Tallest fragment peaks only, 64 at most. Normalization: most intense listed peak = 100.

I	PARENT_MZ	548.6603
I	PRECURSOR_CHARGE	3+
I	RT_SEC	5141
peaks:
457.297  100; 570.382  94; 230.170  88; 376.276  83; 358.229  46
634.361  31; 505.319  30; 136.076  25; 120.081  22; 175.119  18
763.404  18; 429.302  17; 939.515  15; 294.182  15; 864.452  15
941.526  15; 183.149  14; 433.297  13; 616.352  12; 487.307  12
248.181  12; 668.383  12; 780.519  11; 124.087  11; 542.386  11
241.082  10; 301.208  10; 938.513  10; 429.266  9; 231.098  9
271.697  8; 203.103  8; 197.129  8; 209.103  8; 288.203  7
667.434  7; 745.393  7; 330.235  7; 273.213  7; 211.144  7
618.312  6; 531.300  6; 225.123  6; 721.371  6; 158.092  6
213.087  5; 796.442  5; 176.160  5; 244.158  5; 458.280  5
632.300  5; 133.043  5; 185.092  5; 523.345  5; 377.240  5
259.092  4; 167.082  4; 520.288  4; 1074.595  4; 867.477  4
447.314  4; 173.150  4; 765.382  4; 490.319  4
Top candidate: [TMT6plex]-QVIPLTEEEK[TMT6plex]
Conf.: 99%
PTMs: a TMT 6/10/11-plex tag on the N-terminus and a TMT 6/10/11-plex tag on K10
Precursor mass error: +2.6 ppm
Share of listed intensity explained: 67%
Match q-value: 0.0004
Source protein: Acyl-coenzyme A thioesterase 11 (Acot11, Q8VHQ9)
Protein's organism: Mus musculus
Observed mass: 1642.959 Da
Order not shown by the fragments: none
Marked peaks: {"457.30": "b2", "570.38": "b3", "230.17": "intact tag", "376.28": "y1", "358.23": "b1", "634.36": "y3", "505.32": "y2", "763.40": "y4", "429.30": "a2", "864.45": "y5", "183.15": "int IP-CO", "616.35": "y3-H2O", "487.31": "y2-H2O", "780.52": "b5", "542.39": "a3", "241.08": "int EE-H2O", "231.10": "int TE", "203.10": "int TE-CO", "667.43": "b4", "745.39": "y4-H2O", "330.24": "a1", "211.14": "int IP", "213.09": "int TE-H2O", "244.16": "y2-H2O++", "259.09": "int EE", "1074.60": "y7"}

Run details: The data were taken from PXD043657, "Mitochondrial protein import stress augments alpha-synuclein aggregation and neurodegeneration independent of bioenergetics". Organism of origin: Mus musculus. Recorded for this sample: material: spinal cord, Triton X-100 insoluble fraction; extract: 0.5% Triton X-100 insoluble fraction. Proteins were cut into peptides with trypsin. The spectra were recorded on Orbitrap Fusion Lumos.